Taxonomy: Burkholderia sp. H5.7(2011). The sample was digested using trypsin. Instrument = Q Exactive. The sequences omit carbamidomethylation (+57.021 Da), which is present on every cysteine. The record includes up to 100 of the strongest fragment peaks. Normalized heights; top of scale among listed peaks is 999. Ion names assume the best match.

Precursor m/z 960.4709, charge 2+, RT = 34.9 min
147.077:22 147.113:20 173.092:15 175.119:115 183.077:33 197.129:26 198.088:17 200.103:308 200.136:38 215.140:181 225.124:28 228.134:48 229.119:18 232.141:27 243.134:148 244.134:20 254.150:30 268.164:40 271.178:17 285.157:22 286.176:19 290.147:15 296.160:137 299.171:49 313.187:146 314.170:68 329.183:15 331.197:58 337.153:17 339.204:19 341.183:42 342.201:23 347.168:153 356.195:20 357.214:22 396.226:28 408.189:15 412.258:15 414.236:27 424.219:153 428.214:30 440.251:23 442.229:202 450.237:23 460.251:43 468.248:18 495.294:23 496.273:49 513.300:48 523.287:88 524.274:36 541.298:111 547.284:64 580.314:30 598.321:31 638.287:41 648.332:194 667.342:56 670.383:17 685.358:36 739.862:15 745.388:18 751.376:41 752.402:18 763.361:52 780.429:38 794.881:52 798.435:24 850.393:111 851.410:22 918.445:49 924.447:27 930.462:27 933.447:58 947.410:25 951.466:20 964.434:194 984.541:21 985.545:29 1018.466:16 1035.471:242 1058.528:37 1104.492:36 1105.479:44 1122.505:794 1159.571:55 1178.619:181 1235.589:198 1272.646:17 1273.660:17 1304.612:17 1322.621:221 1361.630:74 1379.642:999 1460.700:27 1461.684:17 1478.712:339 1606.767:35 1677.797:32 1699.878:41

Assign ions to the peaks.
y1 +R 175.119
y2 +D 290.147
y3 +G 347.168
y4 +I 460.251
y5 +S 547.284
y6 +T 648.332
y7 +D 763.361
y8 +S 850.393
y9 +N 964.434
y10 +A 1035.471
y11 +S 1122.505
y12 +I 1235.589
y13 +S 1322.621
y14 +G 1379.642
y15 +V 1478.712
y15^2 739.862
y16 +Q 1606.767
y17 +A 1677.797
b2 +EI 243.134
b3 +A 314.170
b4 +Q 442.229
b5 +V 541.298
b6 +G 598.321
b7 +S 685.358
b8 +I 798.435
b15 1460.700
y9-NH3 947.410
y11-H2O 1104.492
y11-NH3 1105.479
y13-H2O 1304.612
y14-H2O 1361.630
y15-NH3 1461.684
y16-H2O^2 794.881
b2-H2O 225.124
b3-H2O 296.160
b4-H2O 424.219
b5-H2O 523.287
b5-NH3 524.274
b6-H2O 580.314
b7-H2O 667.342
b8-H2O 780.429
a2 215.140
a3 286.176
a4 414.236
a5 513.300
precursor-H2O^2 951.466
internal AQ 200.103
internal QV 228.134
internal QVG 285.157
internal AQV 299.171
internal IAQ 313.187
internal AQVG 356.195
internal VGSI 357.214
internal IAQV 412.258

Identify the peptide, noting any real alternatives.
EIAQVGSISANSDTSIGDR
Reliability: confident, 99%
Also possible: -

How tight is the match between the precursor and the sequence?
Calculated m/z 960.4689 implies an error of +2.1 ppm.

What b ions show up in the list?
b2, b3, b4, b5, b6, b7, b8 and b15.